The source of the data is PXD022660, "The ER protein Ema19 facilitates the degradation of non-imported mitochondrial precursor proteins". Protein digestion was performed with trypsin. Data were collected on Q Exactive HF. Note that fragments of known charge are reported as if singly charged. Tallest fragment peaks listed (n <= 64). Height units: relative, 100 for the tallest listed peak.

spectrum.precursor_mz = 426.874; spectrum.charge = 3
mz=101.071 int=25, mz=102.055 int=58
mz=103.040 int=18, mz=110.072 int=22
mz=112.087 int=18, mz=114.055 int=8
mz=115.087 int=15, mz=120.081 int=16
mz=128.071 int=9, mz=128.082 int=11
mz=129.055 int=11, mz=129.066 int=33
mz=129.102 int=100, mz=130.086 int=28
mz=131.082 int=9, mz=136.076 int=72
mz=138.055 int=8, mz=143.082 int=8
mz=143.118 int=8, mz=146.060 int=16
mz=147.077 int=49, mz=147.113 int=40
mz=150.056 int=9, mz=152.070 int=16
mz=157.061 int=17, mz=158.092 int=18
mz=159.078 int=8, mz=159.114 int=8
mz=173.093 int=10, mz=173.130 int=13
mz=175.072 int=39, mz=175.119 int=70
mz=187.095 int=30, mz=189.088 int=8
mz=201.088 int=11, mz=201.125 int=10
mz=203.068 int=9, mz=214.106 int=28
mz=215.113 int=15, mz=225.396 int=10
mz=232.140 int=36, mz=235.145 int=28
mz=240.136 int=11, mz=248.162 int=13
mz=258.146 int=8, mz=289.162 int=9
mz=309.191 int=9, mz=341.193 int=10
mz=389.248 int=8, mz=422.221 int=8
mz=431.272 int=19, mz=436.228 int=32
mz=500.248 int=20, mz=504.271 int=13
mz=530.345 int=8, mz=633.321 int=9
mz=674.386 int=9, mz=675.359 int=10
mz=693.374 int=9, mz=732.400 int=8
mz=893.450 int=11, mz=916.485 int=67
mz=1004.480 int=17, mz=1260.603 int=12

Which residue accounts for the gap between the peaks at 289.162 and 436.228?
Between the peaks lies a gap of 147.066, matching phenylalanine (F), for which the residue mass is 147.068.

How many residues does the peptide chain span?
11 residues.

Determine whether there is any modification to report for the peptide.
No.

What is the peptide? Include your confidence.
{"QGAEAEEKFNR": 0.99}

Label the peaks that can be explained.
101.071 → a1
102.055 → imm. E
112.087 → imm. R-NH3
120.081 → imm. F
158.092 → a2
175.119 → y1
289.162 → y2
436.228 → y3
675.359 → y5-H2O
693.374 → y5
893.450 → y7
1004.480 → y8-H2O

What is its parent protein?
Protein MLP1 (MLP1, Q02455, Saccharomyces cerevisiae), residues 1321 to 1331.

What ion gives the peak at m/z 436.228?
Assignment for m/z 436.228: y3, i.e. the last 3 residues (FNR), charge 1+.

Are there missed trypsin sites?
Uncut after K8; total 1.